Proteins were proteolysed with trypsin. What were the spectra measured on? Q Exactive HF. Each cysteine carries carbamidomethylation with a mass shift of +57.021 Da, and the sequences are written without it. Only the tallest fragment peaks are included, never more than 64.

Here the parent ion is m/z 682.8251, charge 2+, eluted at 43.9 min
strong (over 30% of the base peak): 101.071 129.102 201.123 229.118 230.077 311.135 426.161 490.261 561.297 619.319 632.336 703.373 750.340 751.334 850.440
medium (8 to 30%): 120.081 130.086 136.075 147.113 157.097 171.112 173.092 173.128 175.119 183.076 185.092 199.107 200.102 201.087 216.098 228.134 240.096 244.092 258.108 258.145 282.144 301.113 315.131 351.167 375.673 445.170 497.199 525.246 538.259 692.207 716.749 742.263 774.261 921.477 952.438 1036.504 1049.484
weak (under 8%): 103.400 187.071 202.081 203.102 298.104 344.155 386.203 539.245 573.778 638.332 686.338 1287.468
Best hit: EAQDAFAAASQQK [99%]
Modified residues: none | Calculated mass: 1363.6368 Da | Precursor error: -0.8 ppm | Explained intensity: 51% | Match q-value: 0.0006
Fragment matches: immonium Q = 101.071 | immonium F = 120.081 | y1-H2O = 129.102 | y1-NH3 = 130.086 | y1 = 147.113 | a2 = 173.092 | b2-H2O = 183.076 | int. DA = 187.071 | int. AQ = 200.102 | b2 = 201.087 | int. SQ = 216.098 | int. QD = 244.092 | y2-NH3 = 258.145 | b3-H2O = 311.135 | int. AQD = 315.131 | int. SQQ = 344.155 | y3-NH3 = 386.203 | b4-H2O = 426.161 | y4 = 490.261 | b5-H2O = 497.199 | y5 = 561.297 | y11-H2O++ = 573.778 | y6 = 632.336 | y7 = 703.373 | y8 = 850.440 | y9 = 921.477 | y10 = 1036.504